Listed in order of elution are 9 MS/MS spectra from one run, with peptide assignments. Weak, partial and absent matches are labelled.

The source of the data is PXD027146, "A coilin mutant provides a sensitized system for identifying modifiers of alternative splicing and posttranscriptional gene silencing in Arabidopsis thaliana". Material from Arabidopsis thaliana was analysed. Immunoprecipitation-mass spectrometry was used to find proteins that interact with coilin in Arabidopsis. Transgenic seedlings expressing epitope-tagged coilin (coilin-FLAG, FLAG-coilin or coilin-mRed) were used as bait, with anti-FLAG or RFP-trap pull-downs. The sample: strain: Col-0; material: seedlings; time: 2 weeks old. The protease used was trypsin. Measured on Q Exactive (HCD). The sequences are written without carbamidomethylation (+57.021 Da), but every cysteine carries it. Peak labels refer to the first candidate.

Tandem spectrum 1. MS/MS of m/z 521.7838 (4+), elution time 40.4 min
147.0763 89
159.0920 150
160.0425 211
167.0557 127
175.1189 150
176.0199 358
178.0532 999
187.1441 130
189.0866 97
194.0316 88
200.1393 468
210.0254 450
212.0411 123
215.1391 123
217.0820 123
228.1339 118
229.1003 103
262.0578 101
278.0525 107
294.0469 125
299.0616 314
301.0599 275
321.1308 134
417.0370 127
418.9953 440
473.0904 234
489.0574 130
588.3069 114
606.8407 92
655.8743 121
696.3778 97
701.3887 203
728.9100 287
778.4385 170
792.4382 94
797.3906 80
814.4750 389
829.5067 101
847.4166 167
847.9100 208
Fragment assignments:
* 147.0763 = y1+ +Q
* 728.9100 = y13++
* 778.4385 = y14++ +V
* 228.1339 = y2-H2O+
* 847.4166 = b15-NH3++
* 159.0920 = immonium W
Top hit: VNEWVAEITKRPASEKVQ (low)

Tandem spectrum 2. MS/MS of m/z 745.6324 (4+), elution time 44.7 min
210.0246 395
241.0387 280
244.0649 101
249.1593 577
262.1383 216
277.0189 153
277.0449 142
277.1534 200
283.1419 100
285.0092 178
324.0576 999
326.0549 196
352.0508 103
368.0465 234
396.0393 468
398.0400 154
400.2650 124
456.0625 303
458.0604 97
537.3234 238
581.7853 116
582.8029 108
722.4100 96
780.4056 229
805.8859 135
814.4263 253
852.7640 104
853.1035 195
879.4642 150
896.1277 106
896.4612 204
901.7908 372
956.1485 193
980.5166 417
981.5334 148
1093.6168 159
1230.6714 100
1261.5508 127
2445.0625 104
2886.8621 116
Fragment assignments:
* 400.2650 = y3+ +PRK
* 537.3234 = y4+ +H
* 780.4056 = y6+ +NE
* 879.4642 = y7+ +V
* 980.5166 = y8+ +T
* 1093.6168 = y9+ +L
* 1230.6714 = y10+ +H
* 814.4263 = y21+++
* 852.7640 = y22+++ +D
* 901.7908 = y23+++ +F
* 956.1485 = y24+++ +Y
* 277.1534 = b2+ +LY
* 249.1593 = a2+
* 853.1035 = y22+++ iso1
Top hit: LYFDSVGHYSRPDVLHLTVNEHPRK (fairly high)
Modifications: none; Precursor mass error: -4.9 ppm; Intensity explained: 38%; Bonds covered: 11 of 24; Order taken from the database: S5-L15, N20-E21, P23-K25

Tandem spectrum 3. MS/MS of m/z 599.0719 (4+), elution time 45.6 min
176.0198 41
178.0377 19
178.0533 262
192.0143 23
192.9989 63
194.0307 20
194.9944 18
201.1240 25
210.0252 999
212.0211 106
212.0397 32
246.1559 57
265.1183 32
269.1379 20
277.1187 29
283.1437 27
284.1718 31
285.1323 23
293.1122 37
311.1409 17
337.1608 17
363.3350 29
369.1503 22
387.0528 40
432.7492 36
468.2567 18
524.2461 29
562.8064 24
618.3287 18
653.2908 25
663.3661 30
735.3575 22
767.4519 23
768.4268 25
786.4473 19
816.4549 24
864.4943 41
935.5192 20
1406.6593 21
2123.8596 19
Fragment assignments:
* 284.1718 = y2+ +HK
* 767.4519 = y6+
* 864.4943 = y7+ +P
* 432.7492 = y7++
* 935.5192 = y8+ +A
* 816.4549 = y15++
* 663.3661 = y18+++ +PMK
* 277.1187 = b2+ +[+42.0106]-AY
Top hit: [+42.0106]-AYEPMKPTKAGLEAPLEQIHK (fairly high)
Modifications: acetylation on the N-terminus; Precursor mass error: +5.2 ppm; Intensity explained: 10%; Bonds covered: 7 of 20; Order taken from the database: A1-Y2, P4-K6, P7-E13, L16-I19, H20-K21

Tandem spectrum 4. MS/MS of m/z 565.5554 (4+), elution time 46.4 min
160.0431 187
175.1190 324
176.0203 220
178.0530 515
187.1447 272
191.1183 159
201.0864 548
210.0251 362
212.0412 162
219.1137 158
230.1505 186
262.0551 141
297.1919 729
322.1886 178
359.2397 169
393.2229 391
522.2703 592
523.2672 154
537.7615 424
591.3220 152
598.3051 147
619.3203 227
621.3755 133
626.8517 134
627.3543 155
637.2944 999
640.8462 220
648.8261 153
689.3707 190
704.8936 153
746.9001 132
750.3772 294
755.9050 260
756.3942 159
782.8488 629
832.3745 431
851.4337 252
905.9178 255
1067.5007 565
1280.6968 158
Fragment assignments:
* 175.1190 = y1+ +R
* 322.1886 = y2+ +F
* 393.2229 = y3+ +A
* 522.2703 = y4+ +E
* 637.2944 = y5+ +D
* 750.3772 = y6+ +L
* 851.4337 = y7+ +T
* 1067.5007 = y9+ +SE
* 598.3051 = y10++ +K
* 648.8261 = y11++ +T
* 755.9050 = y13++ +TL
* 621.3755 = b5+
* 704.8936 = b12++
* 746.9001 = b13-NH3++
Top hit: HKELLQTLTKSETLDEAFR (high)
Modifications: none; Precursor mass error: +0.8 ppm; Intensity explained: 39%; Bonds covered: 12 of 18; Order taken from the database: H1-L5, T7-L8, S11-E12

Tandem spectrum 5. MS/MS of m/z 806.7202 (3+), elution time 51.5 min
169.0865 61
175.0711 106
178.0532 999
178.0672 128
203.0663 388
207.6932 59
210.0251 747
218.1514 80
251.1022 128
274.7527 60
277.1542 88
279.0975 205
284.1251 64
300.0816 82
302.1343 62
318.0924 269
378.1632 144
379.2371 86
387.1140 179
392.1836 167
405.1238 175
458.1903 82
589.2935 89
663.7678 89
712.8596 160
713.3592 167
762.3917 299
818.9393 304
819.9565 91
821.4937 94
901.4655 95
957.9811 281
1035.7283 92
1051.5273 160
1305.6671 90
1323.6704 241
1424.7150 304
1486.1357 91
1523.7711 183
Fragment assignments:
* 218.1514 = y2+ +AK
* 821.4937 = y7+
* 1323.6704 = y12+
* 1424.7150 = y13+ +T
* 712.8596 = y13++
* 1523.7711 = y14+ +V
* 762.3917 = y14++
* 818.9393 = y15++ +I
* 957.9811 = y17++ +DY
* 203.0663 = b2+ +SD
* 318.0924 = b3+ +D
* 405.1238 = b4+ +S
* 1305.6671 = y12-H2O+
* 300.0816 = b3-H2O+
* 387.1140 = b4-H2O+
* 175.0711 = a2+
* 251.1022 = DY-CO internal
* 277.1542 = YI internal
* 279.0975 = DY internal
* 284.1251 = DSV-H2O internal
* 302.1343 = DSV internal
* 378.1632 = VDY internal
* 392.1836 = DYI internal
* 713.3592 = y13++ iso1
Top hit: SDDSVDYIVTGSWGDKAFKEAK (fairly high)
Modifications: none; Precursor mass error: +0.0 ppm; Intensity explained: 59%; Bonds covered: 10 of 21; Order taken from the database: S1-D2, D6-Y7, G11-D15, K16-E20, A21-K22

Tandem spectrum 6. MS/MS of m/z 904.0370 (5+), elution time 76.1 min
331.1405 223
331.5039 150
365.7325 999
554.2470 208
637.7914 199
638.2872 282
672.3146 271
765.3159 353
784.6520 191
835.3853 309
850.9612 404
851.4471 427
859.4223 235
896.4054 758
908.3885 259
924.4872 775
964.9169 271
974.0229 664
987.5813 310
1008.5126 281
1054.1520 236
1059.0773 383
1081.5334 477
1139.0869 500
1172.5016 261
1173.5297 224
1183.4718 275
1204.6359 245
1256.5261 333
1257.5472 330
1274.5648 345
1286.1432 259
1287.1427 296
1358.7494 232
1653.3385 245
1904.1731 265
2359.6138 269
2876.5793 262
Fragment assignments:
* 987.5813 = y9+
* 850.9612 = y15++
* 924.4872 = y16++ +F
* 974.0229 = y17++ +V
* 1059.0773 = y19++ +GL
* 1139.0869 = y20++ +C
* 1286.1432 = y22++ +YM
* 1081.5334 = y28+++
* 896.4054 = b8+
* 1173.5297 = b10+ +YN
* 1274.5648 = b11+ +T
* 637.7914 = b11++
* 765.3159 = b7-H2O+
* 1257.5472 = b11-NH3+
* 908.3885 = b16-NH3++
* 964.9169 = b17-NH3++
* 331.1405 = CGL internal
* 672.3146 = PPCFGI internal
* 638.2872 = b11++ iso1
Top hit: IHDENSSLYNTPPCFGIYMCGLVFDDLLEQGGLKEVEKK (fairly high)
Modifications: only the fixed ones; Precursor mass error: +1.1 ppm; Intensity explained: 56%; Bonds covered: 10 of 38; Order taken from the database: I1-L8, Y9-N10, P12-I17, Y18-M19, G21-L22, D25-Q30, G31-K39

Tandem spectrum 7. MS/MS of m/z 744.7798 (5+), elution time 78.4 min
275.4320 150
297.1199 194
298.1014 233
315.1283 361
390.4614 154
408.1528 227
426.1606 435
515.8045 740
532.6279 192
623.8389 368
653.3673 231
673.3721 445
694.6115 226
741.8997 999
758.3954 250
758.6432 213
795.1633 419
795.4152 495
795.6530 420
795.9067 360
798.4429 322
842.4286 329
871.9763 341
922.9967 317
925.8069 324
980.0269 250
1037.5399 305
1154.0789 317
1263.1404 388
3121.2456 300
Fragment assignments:
* 515.8045 = y9++
* 623.8389 = y11++ +TD
* 673.3721 = y12++ +V
* 741.8997 = y13++ +H
* 798.4429 = y14++ +I
* 532.6279 = y14+++
* 871.9763 = y15++ +F
* 980.0269 = y17++ +DT
* 1154.0789 = y20++ +SFN
* 1263.1404 = y22++ +FA
* 842.4286 = y22+++
* 925.8069 = y24+++ +HI
* 298.1014 = b3-H2O+
* 426.1606 = b4-H2O+
* 297.1199 = GEQ-H2O internal
* 315.1283 = GEQ internal
Top hit: EGEQVFGVVHIFASFNDTFIHVTDLSGRETLVR (fairly high)
Modifications: none; Precursor mass error: -3.2 ppm; Intensity explained: 61%; Bonds covered: 10 of 32; Order taken from the database: E1-V9, H10-I11, F12-A13, S14-N16, D17-T18, T23-D24, L25-R33

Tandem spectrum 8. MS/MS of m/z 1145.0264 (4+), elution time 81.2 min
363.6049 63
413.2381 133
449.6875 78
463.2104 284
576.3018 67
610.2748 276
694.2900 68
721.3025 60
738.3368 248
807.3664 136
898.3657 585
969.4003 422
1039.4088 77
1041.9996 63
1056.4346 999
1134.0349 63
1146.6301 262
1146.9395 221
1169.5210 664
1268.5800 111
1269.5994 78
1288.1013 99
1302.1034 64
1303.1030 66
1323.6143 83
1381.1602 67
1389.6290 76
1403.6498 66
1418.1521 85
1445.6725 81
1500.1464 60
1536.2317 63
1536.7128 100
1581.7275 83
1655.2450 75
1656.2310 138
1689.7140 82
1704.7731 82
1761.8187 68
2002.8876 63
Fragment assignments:
* 463.2104 = y3+ +CQR
* 610.2748 = y4+ +F
* 738.3368 = y5+ +Q
* 898.3657 = y6+ +C
* 449.6875 = y6++
* 969.4003 = y7+ +A
* 1056.4346 = y8+ +S
* 1169.5210 = y9+ +L
* 1268.5800 = y10+ +V
* 1689.7140 = y14+
* 2002.8876 = y17+ +AIE
* 413.2381 = b4+
* 576.3018 = b5+ +Y
* 807.3664 = b7+ +CA
* 1288.1013 = b23++
* 1323.6143 = b24++ +A
* 1581.7275 = b29++
* 1655.2450 = b30++ +F
* 1704.7731 = b31++ +V
* 721.3025 = y5-NH3+
* 1039.4088 = y8-NH3+
* 1445.6725 = b14-H2O+
Top hit: GIELYCAPTADGSKEWQSSMLHIAIEGGCFVLSACQFCQR (fairly high)
Modifications: only the fixed ones; Precursor mass error: +0.5 ppm; Intensity explained: 74%; Bonds covered: 15 of 39; Order taken from the database: G1-L4, C6-A7, P8-I23, I25-E26, G27-C29, C38-R40

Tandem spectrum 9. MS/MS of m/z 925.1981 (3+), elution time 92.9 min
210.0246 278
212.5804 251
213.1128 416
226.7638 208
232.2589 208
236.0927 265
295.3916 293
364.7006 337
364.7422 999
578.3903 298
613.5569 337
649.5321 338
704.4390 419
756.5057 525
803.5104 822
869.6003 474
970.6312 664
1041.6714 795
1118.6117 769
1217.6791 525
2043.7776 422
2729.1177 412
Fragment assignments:
* 756.5057 = y6+
* 869.6003 = y7+ +L
* 970.6312 = y8+ +T
* 1041.6714 = y9+ +A
* 704.4390 = b6+
* 803.5104 = b7+ +V
* 1118.6117 = b10+ +AED
* 1217.6791 = b11+ +V
Top hit: [-17.0265]-QRPLLIVAEDVESDALATLILNKLR (fairly high)
Modifications: cyclisation to pyroglutamate on the N-terminus; Precursor mass error: -0.9 ppm; Intensity explained: 50%; Bonds covered: 8 of 24; Order taken from the database: Q1-I6, A8-D10, E12-L16, I20-R25